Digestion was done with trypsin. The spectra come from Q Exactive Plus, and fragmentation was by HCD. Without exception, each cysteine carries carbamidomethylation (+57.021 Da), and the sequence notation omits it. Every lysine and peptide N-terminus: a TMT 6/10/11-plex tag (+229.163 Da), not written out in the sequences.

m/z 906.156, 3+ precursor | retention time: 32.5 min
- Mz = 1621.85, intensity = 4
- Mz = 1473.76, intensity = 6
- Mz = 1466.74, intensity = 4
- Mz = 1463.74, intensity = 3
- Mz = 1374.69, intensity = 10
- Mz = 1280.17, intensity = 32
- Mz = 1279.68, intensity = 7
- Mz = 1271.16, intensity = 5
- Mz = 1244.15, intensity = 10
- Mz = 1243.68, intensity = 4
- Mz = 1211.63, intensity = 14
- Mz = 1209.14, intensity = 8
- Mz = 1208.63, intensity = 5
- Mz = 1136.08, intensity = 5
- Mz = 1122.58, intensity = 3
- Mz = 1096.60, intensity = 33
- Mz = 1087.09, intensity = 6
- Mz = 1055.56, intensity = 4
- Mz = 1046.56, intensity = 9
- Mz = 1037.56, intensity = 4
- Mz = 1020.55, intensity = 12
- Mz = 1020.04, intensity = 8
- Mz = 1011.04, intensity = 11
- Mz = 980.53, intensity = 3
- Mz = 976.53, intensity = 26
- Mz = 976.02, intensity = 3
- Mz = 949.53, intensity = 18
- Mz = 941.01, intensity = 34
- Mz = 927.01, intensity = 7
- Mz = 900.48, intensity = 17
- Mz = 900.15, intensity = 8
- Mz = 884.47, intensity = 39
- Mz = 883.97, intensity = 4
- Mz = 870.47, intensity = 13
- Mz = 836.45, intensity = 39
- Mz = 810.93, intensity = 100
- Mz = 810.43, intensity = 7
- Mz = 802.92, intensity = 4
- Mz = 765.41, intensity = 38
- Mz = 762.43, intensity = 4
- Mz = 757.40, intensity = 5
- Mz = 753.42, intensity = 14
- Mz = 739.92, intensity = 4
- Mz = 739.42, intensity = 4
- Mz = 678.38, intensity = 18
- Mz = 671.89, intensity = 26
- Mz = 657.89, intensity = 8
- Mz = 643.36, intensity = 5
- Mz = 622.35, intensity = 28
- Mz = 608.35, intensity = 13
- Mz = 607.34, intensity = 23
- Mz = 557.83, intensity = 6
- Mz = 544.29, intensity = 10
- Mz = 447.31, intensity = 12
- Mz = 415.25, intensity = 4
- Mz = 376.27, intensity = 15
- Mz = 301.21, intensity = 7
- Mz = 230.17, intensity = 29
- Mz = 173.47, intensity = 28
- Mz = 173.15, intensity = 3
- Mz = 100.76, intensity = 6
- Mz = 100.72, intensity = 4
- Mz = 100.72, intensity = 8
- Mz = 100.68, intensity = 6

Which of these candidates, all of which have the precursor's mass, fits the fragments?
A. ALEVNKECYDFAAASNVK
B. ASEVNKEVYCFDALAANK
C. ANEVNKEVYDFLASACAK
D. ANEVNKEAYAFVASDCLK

Answer: C
The number of matched b and y ions is 3 for A, 4 for B, 30 for C and 14 for D.

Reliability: 0.99
Peaks accounted for: 230.17 tag ion | 301.21 b1 | 376.27 y1 | 415.25 b2 | 447.31 y2 | 544.29 b3 | 557.83 b6++ | 607.34 y3 | 622.35 b7++ | 643.36 b4 | 671.89 b8++ | 678.38 y4 | 753.42 b9++ | 757.40 b5 | 765.41 y5 | 810.93 b10++ | 836.45 y6 | 884.47 b11++ | 900.15 prec-H2O+++ | 900.48 prec-NH3+++ | 941.01 b12++ | 949.53 y7 | 976.53 b13++ | 980.53 y13++ | 1011.04 b14-H2O++ | 1020.04 b14++ | 1020.55 b14++ 13C | 1037.56 y14++ | 1046.56 b15-H2O++ | 1055.56 b15++ | 1087.09 y15++ | 1096.60 y8 | 1208.63 y17++ | 1209.14 y17++ 13C | 1211.63 y9 | 1374.69 y10 | 1473.76 y11